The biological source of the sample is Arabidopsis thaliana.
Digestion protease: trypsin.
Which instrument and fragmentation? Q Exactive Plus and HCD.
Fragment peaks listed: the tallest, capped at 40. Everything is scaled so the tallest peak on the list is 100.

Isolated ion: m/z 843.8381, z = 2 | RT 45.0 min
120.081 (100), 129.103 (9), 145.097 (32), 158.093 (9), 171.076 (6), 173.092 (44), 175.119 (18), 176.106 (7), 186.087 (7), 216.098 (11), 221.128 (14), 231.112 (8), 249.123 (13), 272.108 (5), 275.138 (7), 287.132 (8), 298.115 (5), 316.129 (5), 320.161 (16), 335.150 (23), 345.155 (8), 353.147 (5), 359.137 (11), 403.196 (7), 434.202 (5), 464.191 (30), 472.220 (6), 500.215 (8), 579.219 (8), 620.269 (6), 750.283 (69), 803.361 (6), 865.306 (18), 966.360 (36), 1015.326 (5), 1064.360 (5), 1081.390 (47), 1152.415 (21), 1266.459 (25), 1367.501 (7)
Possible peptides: {"TAFTNADTDGNDEC(cam)R": 0.99}
Calculated monoisotopic mass: 1685.6587 Da; Precursor error: +1.7 ppm; Share of listed intensity explained: 85%; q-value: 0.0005; Source protein: EP1-like glycoprotein 3 (At1g78850, Q9ZVA4); Position in protein: 302-316; Species: Arabidopsis thaliana; Residues the ladder does not order: T1-A2, G10-N11
Peak identities:
mz,ion
120.081,imm(F)
145.097,a2
158.093,y1-NH3
173.092,b2
175.119,y1
186.087,NA internal
216.098,TN internal
221.128,FT-CO internal
231.112,FT-H2O internal
249.123,FT internal
287.132,TNA internal
320.161,b3
335.150,y2
403.196,b4-H2O
434.202,AFTN internal
464.191,y3
579.219,y4
750.283,y6
865.306,y7
966.360,y8
1064.360,y9-NH3
1081.390,y9
1152.415,y10
1266.459,y11
1367.501,y12